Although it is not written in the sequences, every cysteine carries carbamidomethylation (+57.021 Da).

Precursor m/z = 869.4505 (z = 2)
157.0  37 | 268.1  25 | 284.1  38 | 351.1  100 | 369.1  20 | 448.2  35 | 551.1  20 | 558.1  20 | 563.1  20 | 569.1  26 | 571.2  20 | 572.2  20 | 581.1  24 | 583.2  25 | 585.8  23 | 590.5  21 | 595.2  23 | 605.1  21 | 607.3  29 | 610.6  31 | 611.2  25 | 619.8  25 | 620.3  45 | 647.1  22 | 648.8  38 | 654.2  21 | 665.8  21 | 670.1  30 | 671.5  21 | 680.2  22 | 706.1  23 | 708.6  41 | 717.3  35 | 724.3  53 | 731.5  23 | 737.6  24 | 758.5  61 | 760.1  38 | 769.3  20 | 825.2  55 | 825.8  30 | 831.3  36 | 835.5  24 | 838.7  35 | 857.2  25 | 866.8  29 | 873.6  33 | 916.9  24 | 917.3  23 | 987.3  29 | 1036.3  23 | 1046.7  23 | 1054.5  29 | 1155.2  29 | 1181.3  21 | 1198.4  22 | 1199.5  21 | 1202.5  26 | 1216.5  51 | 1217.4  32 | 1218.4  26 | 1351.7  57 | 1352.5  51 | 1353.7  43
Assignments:
157.0 a2
268.1 b3-H2O
369.1 b4-H2O
448.2 y4
583.2 b6
611.2 y5
724.3 y6
825.8 y15²⁺
835.5 y7-NH3
1054.5 y9
1351.7 y12
1352.5 y12 iso1
Candidate sequences:
  SPTTPVTTTQIYTAEK	fairly high
Modifications: none
Elemental formula: C76H124N18O28
Calculated mass: 1736.8832 Da
Mass error: +1.8 ppm
Matched intensity: 21%
Bonds covered: 7 of 15
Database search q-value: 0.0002
Taxon: Trichodesmium erythraeum
Precursor neutral mass: 1736.886 Da
Residues the ladder does not order: P2-T4, P5-V6, T8-Q10, T13-K16

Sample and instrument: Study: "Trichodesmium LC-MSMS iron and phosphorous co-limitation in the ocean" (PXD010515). The analysed material came from Trichodesmium erythraeum IMS101. Trichodesmium erythraeum IMS101 was grown under replete, iron-limited, phosphorus-limited and Fe/P co-limited conditions. Cell lines had been selected under 380 or 750 ppm CO2 for about 7 years. The study compares label-free proteomes across nutrient and CO2 treatments with three biological replicates each. Recorded for this sample: strain: IMS101. Peptides were generated by digestion with trypsin. Note that the instrument was Orbitrap Fusion. Fragment tolerance: 0.5 m/z.